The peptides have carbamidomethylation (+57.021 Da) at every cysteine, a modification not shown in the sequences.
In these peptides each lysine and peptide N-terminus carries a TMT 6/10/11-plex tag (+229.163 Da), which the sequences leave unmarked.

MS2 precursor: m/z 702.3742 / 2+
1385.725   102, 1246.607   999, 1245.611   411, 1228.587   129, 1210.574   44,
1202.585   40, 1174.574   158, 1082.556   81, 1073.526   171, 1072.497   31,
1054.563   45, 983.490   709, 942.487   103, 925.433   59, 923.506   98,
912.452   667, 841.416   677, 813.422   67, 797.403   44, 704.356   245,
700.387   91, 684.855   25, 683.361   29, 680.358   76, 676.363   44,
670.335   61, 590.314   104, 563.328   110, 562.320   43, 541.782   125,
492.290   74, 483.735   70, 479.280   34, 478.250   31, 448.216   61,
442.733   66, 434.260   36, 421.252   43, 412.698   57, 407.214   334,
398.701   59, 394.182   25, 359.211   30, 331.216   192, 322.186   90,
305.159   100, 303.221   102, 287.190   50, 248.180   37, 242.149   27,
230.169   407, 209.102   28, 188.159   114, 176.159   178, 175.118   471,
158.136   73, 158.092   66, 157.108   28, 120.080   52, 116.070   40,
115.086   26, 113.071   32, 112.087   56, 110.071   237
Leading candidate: TMQNHAAVFR, high
Modified residues: only the fixed ones
Theoretical neutral mass: 1402.7342 Da
Error: -0.3 ppm
Intensity explained: 63%
Bonds covered: 9 of 9
Neutral mass: 1402.734 Da
Residues the ladder does not order: none
Fragment assignments: 110.071 imm(H), 112.087 imm(R-17), 120.080 imm(F), 157.108 y1-18, 158.092 y1-17, 175.118 y1, 209.102 internal HA, 230.169 whole tag, 242.149 internal AAV, 303.221 a1, 305.159 y2-17, 322.186 y2, 331.216 b1, 394.182 internal NHAA, 412.698 b5-17(2+), 421.252 y3, 434.260 a2, 448.216 b6-17(2+), 483.735 b7-17(2+), 492.290 y4, 541.782 b8(2+), 562.320 a3, 563.328 y5, 590.314 b3, 676.363 a4, 683.361 y6-17, 700.387 y6, 704.356 b4, 797.403 y7-17, 813.422 a5, 841.416 b5, 912.452 b6, 942.487 y8, 983.490 b7, 1054.563 a8, 1073.526 y9, 1082.556 b8

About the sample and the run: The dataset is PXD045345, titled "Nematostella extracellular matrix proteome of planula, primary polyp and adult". Sampled organism(s): Nematostella vectensis. The sample: material: decellularized mesoglea (extracellular matrix). Digested with trypsin. Source instrument: Q Exactive.